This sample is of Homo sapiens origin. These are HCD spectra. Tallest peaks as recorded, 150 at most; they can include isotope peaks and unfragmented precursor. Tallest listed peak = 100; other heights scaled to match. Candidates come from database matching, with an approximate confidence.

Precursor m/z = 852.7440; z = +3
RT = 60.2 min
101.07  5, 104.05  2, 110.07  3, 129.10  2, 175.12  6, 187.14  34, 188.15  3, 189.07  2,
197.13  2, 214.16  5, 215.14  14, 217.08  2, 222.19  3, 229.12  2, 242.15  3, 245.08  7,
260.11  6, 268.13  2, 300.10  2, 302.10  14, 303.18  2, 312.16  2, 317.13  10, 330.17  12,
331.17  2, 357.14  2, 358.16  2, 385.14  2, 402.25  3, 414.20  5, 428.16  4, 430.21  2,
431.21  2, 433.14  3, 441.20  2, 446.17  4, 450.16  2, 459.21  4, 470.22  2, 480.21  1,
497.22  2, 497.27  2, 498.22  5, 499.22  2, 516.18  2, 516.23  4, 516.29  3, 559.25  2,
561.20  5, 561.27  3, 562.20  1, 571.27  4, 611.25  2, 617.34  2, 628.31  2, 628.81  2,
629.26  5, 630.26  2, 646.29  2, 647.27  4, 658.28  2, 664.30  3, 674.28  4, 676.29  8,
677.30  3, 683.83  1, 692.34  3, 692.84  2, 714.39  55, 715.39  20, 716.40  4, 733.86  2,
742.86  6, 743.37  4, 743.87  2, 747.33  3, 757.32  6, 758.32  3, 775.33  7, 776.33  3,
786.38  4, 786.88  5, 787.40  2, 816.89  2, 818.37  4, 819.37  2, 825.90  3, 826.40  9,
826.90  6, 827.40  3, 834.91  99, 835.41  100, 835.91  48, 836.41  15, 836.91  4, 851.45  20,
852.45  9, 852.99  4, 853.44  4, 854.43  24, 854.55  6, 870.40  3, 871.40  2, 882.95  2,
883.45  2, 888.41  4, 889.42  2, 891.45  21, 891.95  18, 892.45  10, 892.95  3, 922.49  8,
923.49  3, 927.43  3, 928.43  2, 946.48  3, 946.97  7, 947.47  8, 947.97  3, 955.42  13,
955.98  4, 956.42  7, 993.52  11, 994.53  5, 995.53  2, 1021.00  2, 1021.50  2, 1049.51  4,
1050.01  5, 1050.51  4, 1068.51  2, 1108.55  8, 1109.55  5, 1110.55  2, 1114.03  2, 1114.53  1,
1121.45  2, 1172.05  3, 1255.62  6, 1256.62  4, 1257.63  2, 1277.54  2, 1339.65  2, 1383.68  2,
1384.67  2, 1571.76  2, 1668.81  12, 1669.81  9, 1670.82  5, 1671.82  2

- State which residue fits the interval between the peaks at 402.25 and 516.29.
  It works out to 114.04, which fits asparagine (N) (residue mass 114.04).

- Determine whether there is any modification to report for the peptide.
  Negative.

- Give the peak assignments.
  * 101.07 = imm Q
* 104.05 = imm M
* 110.07 = imm H
* 175.12 = y1
* 187.14 = a2
* 188.15 = a2 iso1
* 189.07 = GM internal
* 197.13 = b2-H2O
* 214.16 = QI-CO internal
* 215.14 = b2
* 217.08 = DE-CO internal
* 229.12 = LD internal
* 242.15 = QI internal
* 245.08 = DE internal
* 260.11 = MQ internal
* 302.10 = DEG internal
* 303.18 = y2
* 312.16 = b3-H2O
* 317.13 = GMQ internal
* 330.17 = b3
* 331.17 = b3 iso1
* 358.16 = LDE internal
* 402.25 = y3
* 414.20 = PSTQ internal
* 430.21 = GMQI internal
* 431.21 = a4
* 433.14 = DEGM internal
* 441.20 = b4-H2O
* 446.17 = EGMQ internal
* 459.21 = b4
* 497.27 = y9^2+
* 498.22 = b5-H2O
* 499.22 = b5-H2O iso1
* 516.23 = b5
* 516.29 = y4
* 561.27 = PSTQF internal
* 617.34 = y5
* 628.31 = y11^2+
* 628.81 = y11^2+ iso1
* 629.26 = b6-H2O
* 630.26 = b6-H2O iso1
* 647.27 = b6
* 676.29 = PSTQFD internal
* 677.30 = PSTQFD internal iso1
* 683.83 = y12-NH3^2+
* 692.34 = y12^2+
* 692.84 = y12^2+ iso1
* 714.39 = y6
* 715.39 = y6 iso1
* 716.40 = y6 iso2
* 733.86 = y13-H2O^2+
* 742.86 = y13^2+
* 743.37 = y13^2+ iso1
* 743.87 = y13^2+ iso2
* 747.33 = a7
* 757.32 = b7-H2O
* 758.32 = b7-H2O iso1
* 775.33 = b7
* 776.33 = b7 iso1
* 786.38 = y14^2+
* 786.88 = y14^2+ iso1
* 825.90 = y15-H2O^2+
* 826.40 = y15-NH3^2+
* 826.90 = y15-NH3^2+ iso1
* 827.40 = y15-NH3^2+ iso2
* 834.91 = y15^2+
* 835.41 = y15^2+ iso1
* 835.91 = y15^2+ iso2
* 836.41 = y15^2+ iso3
* 870.40 = b8-H2O
* 871.40 = b8-H2O iso1
* 888.41 = b8
* 889.42 = b8 iso1
* 891.45 = y16^2+
* 891.95 = y16^2+ iso1
* 892.45 = y16^2+ iso2
* 892.95 = y16^2+ iso3
* 922.49 = y8
* 923.49 = y8 iso1
* 946.48 = y17-H2O^2+
* 946.97 = y17-NH3^2+
* 947.47 = y17-NH3^2+ iso1
* 947.97 = y17-NH3^2+ iso2
* 993.52 = y9
* 994.53 = y9 iso1
* 995.53 = y9 iso2
* 1021.00 = y18^2+
* 1021.50 = y18^2+ iso1
* 1049.51 = y19^2+
* 1050.01 = y19^2+ iso1
* 1050.51 = y19^2+ iso2
* 1108.55 = y10
* 1109.55 = y10 iso1
* 1110.55 = y10 iso2
* 1114.03 = y20^2+
* 1114.53 = y20^2+ iso1
* 1255.62 = y11
* 1256.62 = y11 iso1
* 1257.63 = y11 iso2
* 1383.68 = y12
* 1571.76 = y14
* 1668.81 = y15
* 1669.81 = y15 iso1
* 1670.82 = y15 iso2
* 1671.82 = y15 iso3

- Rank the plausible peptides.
  1. TLDEGMQIPSTQFDAAHPTNVQR (confidence 99%)

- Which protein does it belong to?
  Catenin beta-1 (CTNNB1, P35222), residues 102 to 124.

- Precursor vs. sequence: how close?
  Using the theoretical m/z of 852.7431, one obtains an error of +1.1 ppm.

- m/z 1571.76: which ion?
  The ion at m/z 1571.76 is y14, corresponding to the last 14 residues (STQFDAAHPTNVQR), charge 1+.